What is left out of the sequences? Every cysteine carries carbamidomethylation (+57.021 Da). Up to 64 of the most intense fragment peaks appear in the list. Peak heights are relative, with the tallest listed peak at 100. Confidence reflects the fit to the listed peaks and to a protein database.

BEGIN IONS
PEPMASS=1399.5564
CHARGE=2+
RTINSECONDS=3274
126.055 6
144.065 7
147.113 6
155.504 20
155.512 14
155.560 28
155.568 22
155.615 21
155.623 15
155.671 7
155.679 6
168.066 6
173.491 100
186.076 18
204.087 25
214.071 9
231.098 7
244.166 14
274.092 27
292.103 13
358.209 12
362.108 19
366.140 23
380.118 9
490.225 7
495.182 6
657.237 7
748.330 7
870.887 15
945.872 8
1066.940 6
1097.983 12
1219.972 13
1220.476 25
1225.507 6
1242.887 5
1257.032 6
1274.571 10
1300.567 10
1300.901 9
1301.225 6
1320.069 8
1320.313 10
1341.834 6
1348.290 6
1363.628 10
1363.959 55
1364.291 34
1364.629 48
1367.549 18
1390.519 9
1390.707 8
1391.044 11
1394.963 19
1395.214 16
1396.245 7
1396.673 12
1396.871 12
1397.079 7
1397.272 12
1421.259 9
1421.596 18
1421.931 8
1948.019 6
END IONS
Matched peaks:
  490.23 y4
  748.33 b6
  1219.97 y19++
  1220.48 y10-H2O
  1367.55 y11
  1390.52 p-H2O++
  1391.04 p-NH3++
Best candidate: PFDPQYYEDEFEDEEM[Oxidation]LDEEGR (60%)
Neutral mass: 2797.098 Da

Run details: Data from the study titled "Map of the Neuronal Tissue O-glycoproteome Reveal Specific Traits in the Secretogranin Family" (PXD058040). Species sampled: Homo sapiens. enzyme=trypsin. Which instrument and fragmentation? Orbitrap Fusion and HCD.